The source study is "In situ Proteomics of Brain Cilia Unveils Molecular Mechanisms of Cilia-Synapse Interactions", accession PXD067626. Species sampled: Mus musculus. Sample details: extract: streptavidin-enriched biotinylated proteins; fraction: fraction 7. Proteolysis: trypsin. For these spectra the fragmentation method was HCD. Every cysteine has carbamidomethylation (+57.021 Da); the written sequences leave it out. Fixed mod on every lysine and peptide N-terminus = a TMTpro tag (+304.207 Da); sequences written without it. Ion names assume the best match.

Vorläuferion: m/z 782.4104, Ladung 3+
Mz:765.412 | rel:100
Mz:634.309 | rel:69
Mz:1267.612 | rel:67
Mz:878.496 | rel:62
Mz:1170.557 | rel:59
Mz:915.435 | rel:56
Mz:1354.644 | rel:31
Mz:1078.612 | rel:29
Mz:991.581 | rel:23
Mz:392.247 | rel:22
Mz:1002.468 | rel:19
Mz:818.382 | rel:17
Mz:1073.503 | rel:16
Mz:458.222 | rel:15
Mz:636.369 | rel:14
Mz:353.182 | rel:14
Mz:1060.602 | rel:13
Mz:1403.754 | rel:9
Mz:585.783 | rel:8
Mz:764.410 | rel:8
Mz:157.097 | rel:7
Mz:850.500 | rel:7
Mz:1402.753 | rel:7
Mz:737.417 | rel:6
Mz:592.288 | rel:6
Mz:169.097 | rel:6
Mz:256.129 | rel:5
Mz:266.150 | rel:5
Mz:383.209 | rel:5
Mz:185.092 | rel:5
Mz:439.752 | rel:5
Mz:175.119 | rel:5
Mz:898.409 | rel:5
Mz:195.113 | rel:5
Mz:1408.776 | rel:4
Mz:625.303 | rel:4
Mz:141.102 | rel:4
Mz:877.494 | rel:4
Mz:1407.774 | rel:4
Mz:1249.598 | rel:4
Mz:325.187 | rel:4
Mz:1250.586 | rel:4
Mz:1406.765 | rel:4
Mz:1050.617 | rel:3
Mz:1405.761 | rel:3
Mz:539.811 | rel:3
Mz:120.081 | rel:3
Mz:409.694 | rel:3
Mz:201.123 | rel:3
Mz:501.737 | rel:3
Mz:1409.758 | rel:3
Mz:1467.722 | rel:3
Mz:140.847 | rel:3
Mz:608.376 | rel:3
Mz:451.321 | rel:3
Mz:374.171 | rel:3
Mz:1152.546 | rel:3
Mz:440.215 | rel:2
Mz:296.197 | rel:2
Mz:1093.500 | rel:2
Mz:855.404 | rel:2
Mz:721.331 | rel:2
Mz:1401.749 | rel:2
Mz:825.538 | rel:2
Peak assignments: 175.119 [y1 +R], 592.288 [y5], 721.331 [y6 +E], 818.382 [y7 +P], 409.694 [y7++], 915.435 [y8 +P], 458.222 [y8++], 1002.468 [y9 +S], 501.737 [y9++], 1073.503 [y10 +A], 1170.557 [y11 +P], 585.783 [y11++], 1267.612 [y12 +P], 634.309 [y12++], 1354.644 [y13 +S], 1467.722 [y14 +I], 392.247 [b1 +S], 636.369 [b3 +PF], 765.412 [b4 +E], 878.496 [b5 +I], 991.581 [b6 +I], 1078.612 [b7 +S], 898.409 [y8-NH3], 1152.546 [y11-H2O], 1249.598 [y12-H2O], 1250.586 [y12-NH3], 625.303 [y12-H2O++], 1060.602 [b7-H2O], 608.376 [a3], 737.417 [a4], 850.500 [a5], 1050.617 [a7], 141.102 [int PA-CO], 157.097 [int SP-CO], 169.097 [int PA], 185.092 [int SP], 195.113 [int PP], 201.123 [int IS], 256.129 [int PAS], 266.150 [int PPA], 353.182 [int SPPA], 374.171 [int PFE], 120.081 [Imm-F]
Proposed sequence: SPFEIISPPASPPEMTGQR
Chance of being right: 0.99
Modifications: only the fixed ones; Precursor mass error: +1.5 ppm; Backbone bonds with an ion: 14 of 18; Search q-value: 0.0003; Protein: Microtubule-associated protein 1A (Map1a, Q9QYR6); Residues: 1762-1780; Neutral mass: 2344.209 Da; Stretches of unproven order: P2-F3, M15-Q18